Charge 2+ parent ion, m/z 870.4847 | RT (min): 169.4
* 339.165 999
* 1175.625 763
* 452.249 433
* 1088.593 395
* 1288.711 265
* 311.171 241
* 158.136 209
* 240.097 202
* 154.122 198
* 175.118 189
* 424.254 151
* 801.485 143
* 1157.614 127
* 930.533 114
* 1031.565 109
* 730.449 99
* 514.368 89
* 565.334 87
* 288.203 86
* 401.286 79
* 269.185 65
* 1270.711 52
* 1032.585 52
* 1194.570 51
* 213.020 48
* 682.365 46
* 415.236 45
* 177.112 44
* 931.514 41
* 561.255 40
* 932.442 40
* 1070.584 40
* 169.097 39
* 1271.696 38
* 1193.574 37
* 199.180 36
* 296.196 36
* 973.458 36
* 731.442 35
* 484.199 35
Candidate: (-17.03)-QQVLLSGTEASEIILR 99%
PTMs: cyclisation to pyroglutamate on the N-terminus
Formula: C76H130N20O26
Error: +4.8 ppm
Intensity explained: 81%
Source protein: CCT-beta (CHLRE_09g416750v5, A0A2K3DG23)
Organism: Chlamydomonas reinhardtii
Precursor neutral mass: 1738.955 Da
Peak labels:
ion	m/z
y1	175.118
b2	240.097
y2	288.203
a3	311.171
b3	339.165
y3	401.286
a4	424.254
b4	452.249
y4	514.368
b5	565.334
y6	730.449
y7	801.485
y8	930.533
y9	1031.565
y10-H2O	1070.584
y10	1088.593
y11-H2O	1157.614
y11	1175.625
y12-H2O	1270.711
y12-NH3	1271.696
y12	1288.711

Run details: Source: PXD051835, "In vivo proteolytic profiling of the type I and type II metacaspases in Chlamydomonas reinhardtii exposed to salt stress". Organism: Chlamydomonas reinhardtii. The sample: material: cells; extract: N-terminal peptides enriched by strong cation exchange; mix: wild type (light label) and metacaspase mutant (heavy label). Proteins were digested with trypsin. Tandem mass spectra were obtained on Q Exactive HF by means of HCD fragmentation.